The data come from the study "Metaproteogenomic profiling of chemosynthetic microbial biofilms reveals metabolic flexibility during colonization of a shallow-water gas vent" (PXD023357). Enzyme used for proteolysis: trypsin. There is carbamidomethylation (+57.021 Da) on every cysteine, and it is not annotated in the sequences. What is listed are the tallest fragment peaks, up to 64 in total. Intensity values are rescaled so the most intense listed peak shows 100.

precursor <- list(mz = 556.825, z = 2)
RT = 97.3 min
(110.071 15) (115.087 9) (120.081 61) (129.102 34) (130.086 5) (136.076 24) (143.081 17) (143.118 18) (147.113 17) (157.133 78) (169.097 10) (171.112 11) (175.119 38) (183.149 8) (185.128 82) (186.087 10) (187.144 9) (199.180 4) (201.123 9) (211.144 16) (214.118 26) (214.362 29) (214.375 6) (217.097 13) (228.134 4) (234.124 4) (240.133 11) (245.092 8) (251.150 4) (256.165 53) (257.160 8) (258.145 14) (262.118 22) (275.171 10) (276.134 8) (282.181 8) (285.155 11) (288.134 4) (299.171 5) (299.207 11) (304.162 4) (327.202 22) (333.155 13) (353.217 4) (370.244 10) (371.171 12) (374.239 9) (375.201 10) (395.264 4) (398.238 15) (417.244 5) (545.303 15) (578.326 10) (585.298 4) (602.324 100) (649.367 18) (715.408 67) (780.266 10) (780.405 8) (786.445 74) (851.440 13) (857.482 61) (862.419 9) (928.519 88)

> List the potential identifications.
- ALAAALGQIER (secure, 99%)

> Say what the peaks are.
602.324 y5, 928.519 y9, 185.128 b2, 157.133 a2, 786.445 y7, 715.408 y6, 857.482 y8, 256.165 b3, 175.119 y1, 214.118 AAA internal, 327.202 b4, 143.118 LG-CO internal, 143.081 AA internal, 545.303 y4, 398.238 b5, 299.207 a4, 171.112 LG internal, 186.087 GQ internal, 370.244 a5, 115.087 AA-CO internal, 299.171 LGQ internal, 417.244 y3, 585.298 y5-NH3, 304.162 y2

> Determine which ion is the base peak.
m/z 602.324 is assigned as y5, that is, the last 5 residues (GQIER), charge 1+.